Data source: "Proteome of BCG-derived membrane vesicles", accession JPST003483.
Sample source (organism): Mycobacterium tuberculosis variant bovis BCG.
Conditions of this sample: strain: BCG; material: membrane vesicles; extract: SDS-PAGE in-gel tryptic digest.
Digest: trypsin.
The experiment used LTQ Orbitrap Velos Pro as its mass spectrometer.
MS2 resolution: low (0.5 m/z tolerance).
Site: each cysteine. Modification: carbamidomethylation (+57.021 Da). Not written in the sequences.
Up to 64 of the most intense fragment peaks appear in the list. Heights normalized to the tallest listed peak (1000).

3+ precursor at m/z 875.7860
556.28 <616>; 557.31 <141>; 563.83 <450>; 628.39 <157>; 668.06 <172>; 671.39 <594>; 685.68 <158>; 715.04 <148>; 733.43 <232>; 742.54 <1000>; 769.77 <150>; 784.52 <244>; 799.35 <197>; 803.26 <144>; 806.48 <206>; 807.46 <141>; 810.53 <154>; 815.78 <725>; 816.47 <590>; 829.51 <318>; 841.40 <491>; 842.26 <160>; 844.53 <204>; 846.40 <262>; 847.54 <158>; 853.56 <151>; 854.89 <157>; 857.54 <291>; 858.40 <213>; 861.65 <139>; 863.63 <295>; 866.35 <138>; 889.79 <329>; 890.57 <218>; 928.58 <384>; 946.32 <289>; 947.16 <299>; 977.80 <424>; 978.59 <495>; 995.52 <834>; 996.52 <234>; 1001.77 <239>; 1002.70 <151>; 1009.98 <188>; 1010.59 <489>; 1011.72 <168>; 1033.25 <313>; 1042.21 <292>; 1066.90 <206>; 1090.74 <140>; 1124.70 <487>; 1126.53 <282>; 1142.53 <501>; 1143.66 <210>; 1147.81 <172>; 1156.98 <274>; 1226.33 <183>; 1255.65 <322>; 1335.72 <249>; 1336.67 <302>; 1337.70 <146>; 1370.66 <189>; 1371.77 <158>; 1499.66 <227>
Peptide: SLINDPELLFLDEPTSGLDPVNAR
Match confidence: 99%
PTMs: none; Formula: C116H185N29O40; Calculated monoisotopic mass: 2624.3334 Da; Cleavages seen: 12 of 23; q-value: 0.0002; Organism: Mycobacterium tuberculosis; Precursor neutral mass: 2624.336 Da; Order not fixed by the main ion series: S1-D5, P6-L9, L11-D12, P20-A23
Matched peaks: 556.28 (y5+), 557.31 (y5+ isotope), 563.83 (y11++), 628.39 (y12++), 671.39 (y6+), 685.68 (y13++ or b12++), 742.54 (y14++), 784.52 (y7+), 799.35 (b14++), 815.78 (y15++), 841.40 (y8+), 842.26 (y8+ isotope), 928.58 (y9+), 977.80 (b18++), 995.52 (b9+), 996.52 (b9+ isotope), 1042.21 (y19++), 1124.70 (b21-H2O++), 1126.53 (y11+), 1142.53 (b10+), 1143.66 (b10+ isotope), 1226.33 (b23++), 1255.65 (b11+ or y12+), 1370.66 (y13+ or b12+), 1499.66 (b13+)